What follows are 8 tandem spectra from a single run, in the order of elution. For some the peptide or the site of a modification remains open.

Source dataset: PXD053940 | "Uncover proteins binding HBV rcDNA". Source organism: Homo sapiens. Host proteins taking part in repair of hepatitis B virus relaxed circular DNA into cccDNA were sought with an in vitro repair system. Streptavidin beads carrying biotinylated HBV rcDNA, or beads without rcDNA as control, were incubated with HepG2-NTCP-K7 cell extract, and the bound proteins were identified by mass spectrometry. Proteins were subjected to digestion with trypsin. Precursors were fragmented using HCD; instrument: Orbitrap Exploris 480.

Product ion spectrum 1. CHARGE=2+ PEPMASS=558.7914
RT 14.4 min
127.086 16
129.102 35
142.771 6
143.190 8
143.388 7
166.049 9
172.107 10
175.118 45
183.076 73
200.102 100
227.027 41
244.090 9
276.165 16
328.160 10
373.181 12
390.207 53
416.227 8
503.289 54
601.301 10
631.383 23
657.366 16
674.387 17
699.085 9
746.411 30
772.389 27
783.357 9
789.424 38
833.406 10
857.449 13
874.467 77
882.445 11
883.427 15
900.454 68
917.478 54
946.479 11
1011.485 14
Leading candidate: AQQDK(carb)LNTR - 90%
Formula: C44H77N17O17
Cleavages seen: 7 of 8
Peak identities: 172.107: a2 | 175.118: y1 | 183.076: b2-NH3 | 200.102: b2 | 244.090: internal QD | 276.165: y2 | 328.160: b3 | 373.181: y3-NH3 | 390.207: y3 | 503.289: y4 | 657.366: y5-NH3 | 674.387: y5 | 772.389: y6-NH3 | 789.424: y6 | 900.454: y7-NH3 | 917.478: y7

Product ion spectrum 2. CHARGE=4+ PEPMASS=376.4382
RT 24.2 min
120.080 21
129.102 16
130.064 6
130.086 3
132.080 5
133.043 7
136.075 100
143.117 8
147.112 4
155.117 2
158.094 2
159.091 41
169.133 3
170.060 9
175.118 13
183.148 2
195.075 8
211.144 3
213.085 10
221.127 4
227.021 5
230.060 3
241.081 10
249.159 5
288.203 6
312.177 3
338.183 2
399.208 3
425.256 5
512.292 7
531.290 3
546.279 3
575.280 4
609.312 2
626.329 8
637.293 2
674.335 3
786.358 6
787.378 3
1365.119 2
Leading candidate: KTFT(-h2o)AWC(cam)NSHLR - 75%; else KT(-h2o)FTAWC(cam)NSHLR - 10%; else something unlisted - 15%
Peak identities (first sequence): 120.080: imm. F | 133.043: imm. C(cam) | 158.094: y1-NH3 | 159.091: imm. W | 175.118: y1 | 288.203: y2 | 425.256: y3 | 512.292: y4 | 531.290: b5 | 609.312: y5-NH3 | 626.329: y5 | 637.293: y10^2 | 786.358: y6

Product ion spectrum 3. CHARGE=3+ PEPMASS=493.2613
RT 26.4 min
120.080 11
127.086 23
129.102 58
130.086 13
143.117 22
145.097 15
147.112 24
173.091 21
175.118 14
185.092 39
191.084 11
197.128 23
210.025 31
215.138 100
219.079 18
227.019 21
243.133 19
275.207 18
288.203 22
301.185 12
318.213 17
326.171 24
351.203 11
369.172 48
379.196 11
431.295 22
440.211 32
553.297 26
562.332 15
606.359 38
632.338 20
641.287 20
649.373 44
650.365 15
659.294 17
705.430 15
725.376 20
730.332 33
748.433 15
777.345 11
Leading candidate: AKDEQSAVSMLK(carb)K - 90%
Formula: C61H108N18O22S
Cleavages seen: 7 of 12
Peak identities: 129.102: y1-H2O | 130.086: y1-NH3 | 147.112: y1 | 301.185: y2-NH3 | 318.213: y2 | 431.295: y3 | 562.332: y4 | 632.338: y5-NH3 | 641.287: b6-H2O | 649.373: y5 | 659.294: b6 | 730.332: b7 | 748.433: y6

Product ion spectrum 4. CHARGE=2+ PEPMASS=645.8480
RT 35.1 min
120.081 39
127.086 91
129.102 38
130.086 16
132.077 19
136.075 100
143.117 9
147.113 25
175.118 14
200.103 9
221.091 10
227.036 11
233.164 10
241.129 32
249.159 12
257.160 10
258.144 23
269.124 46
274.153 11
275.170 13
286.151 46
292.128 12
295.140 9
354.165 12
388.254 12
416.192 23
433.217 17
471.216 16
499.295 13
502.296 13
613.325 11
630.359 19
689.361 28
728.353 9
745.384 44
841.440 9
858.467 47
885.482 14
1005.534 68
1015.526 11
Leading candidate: NK(carb)FLDQNLQK - 60%; else (carb)-NKFLDQNLQK - 30%
Peak identities (first sequence): 120.081: imm. F | 129.102: y1-H2O | 130.086: y1-NH3 | 147.113: y1 | 257.160: y2-H2O | 258.144: y2-NH3 | 269.124: b2-NH3 | 275.170: y2 | 286.151: b2 | 388.254: y3 | 416.192: b3-NH3 | 433.217: b3 | 471.216: internal LDQN | 502.296: y4 | 613.325: y5-NH3 | 630.359: y5 | 728.353: y6-NH3 | 745.384: y6 | 841.440: y7-NH3 | 858.467: y7 | 1005.534: y8

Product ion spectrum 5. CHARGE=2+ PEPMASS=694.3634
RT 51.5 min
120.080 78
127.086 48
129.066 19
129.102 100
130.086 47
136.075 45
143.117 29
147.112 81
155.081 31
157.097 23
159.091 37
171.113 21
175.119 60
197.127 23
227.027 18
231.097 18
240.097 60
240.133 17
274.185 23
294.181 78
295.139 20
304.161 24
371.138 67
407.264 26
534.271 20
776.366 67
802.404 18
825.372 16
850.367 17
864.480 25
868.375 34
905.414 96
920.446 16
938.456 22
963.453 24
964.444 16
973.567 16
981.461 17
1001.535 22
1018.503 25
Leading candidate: (carb)-LTEHNETILFK - 85%; else something unlisted - 15%
Formula: C62H98N16O20
Cleavages seen: 7 of 10
Peak identities: 120.080: imm. F | 129.102: a1 | 130.086: y1-NH3 | 147.112: y1 | 157.097: b1 | 231.097: internal TE | 240.133: b2-H2O | 294.181: y2 | 407.264: y3 | 850.367: b7-H2O | 864.480: y7 | 868.375: b7 | 963.453: b8-H2O | 981.461: b8 | 1001.535: y8

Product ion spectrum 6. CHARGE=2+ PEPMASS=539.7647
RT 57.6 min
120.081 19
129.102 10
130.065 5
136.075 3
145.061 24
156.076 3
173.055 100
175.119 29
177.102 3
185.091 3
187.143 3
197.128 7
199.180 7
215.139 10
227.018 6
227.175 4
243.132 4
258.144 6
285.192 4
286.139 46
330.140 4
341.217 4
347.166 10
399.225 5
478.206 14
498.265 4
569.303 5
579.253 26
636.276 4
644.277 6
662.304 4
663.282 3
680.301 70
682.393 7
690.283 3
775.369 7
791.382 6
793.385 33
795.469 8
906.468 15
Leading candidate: (carb)-ELLTTMGDR - 90%
Formula: C43H75N13O17S
Cleavages seen: 7 of 8
Peak identities: 145.061: a1 | 173.055: b1 | 175.119: y1 | 187.143: internal LT-CO | 197.128: internal LT-H2O | 199.180: internal LL-CO | 215.139: internal LT | 227.175: internal LL | 258.144: a2 | 286.139: b2 | 330.140: y3-NH3 | 347.166: y3 | 399.225: b3 | 478.206: y4 | 579.253: y5 | 680.301: y6 | 775.369: y7-H2O | 793.385: y7 | 906.468: y8

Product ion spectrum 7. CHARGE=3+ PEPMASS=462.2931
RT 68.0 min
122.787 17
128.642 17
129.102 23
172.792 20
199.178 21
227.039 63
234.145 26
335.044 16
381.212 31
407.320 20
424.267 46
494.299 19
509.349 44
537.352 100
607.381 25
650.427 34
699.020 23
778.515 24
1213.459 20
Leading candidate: (cam)-RPLILQLIFSK - 70%; else something unlisted - 30%
Peak identities: 129.102: y1-H2O | 234.145: y2 | 381.212: y3 | 424.267: b3 | 494.299: y4 | 537.352: b4 | 607.381: y5 | 650.427: b5

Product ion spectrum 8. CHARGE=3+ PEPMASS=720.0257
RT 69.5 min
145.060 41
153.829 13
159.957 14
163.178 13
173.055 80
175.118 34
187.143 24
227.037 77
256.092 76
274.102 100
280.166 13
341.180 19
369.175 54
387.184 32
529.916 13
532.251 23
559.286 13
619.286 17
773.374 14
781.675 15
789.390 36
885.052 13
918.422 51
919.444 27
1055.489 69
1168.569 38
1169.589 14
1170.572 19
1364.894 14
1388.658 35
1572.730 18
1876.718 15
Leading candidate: (carb)-ETLLNGVGYLHEGLSPMER - 90%
Formula: C93H148N26O31S
Cleavages seen: 11 of 18
Peak identities: 145.060: a1 | 173.055: b1 | 175.118: y1 | 256.092: b2-H2O | 274.102: b2 | 369.175: b3-H2O | 387.184: b3 | 532.251: y4 | 619.286: y5 | 789.390: y7 | 918.422: y8 | 919.444: b17-NH3^2 | 1055.489: y9 | 1168.569: y10 | 1388.658: y12